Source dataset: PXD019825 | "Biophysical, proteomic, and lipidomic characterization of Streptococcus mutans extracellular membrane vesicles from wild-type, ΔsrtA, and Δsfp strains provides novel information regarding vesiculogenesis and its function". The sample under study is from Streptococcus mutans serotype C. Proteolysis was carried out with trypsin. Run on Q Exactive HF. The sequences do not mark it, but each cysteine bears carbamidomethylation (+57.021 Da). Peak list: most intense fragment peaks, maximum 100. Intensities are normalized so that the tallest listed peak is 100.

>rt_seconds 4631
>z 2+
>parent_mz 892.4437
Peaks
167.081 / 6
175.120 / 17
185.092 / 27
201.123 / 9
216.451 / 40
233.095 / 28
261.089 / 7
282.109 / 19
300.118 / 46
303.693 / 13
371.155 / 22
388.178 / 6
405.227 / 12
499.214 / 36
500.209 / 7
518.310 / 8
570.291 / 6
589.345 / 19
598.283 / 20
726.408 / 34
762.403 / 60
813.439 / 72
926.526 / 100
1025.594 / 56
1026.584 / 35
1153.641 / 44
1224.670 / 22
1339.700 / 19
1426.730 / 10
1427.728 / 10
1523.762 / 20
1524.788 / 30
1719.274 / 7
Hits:
- EMPSDAQVISHALMVR | 0.99
Mods: none; Formula: C75H126N22O24S2; Share of listed intensity explained: 81%; Bonds covered: 13 of 15; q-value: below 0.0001; Protein match: Proline--tRNA ligase (proS, Q8DSJ9); Organism: Streptococcus mutans; Residues the ladder does not order: E1-M2, M14-V15
Annotated peaks: internal PS-18 at 167.081, y1 at 175.120, internal PS at 185.092, internal IS at 201.123, a2 at 233.095, b2 at 261.089, internal PSD-18 at 282.109, internal PSD at 300.118, internal PSDA at 371.155, y3 at 405.227, internal PSDAQ at 499.214, y4 at 518.310, y5 at 589.345, b11^2+ at 598.283, y6 at 726.408, y14^2+ at 762.403, y7 at 813.439, y8 at 926.526, y9 at 1025.594, y10 at 1153.641, y11 at 1224.670, y12 at 1339.700, y13 at 1426.730, y13 iso1 at 1427.728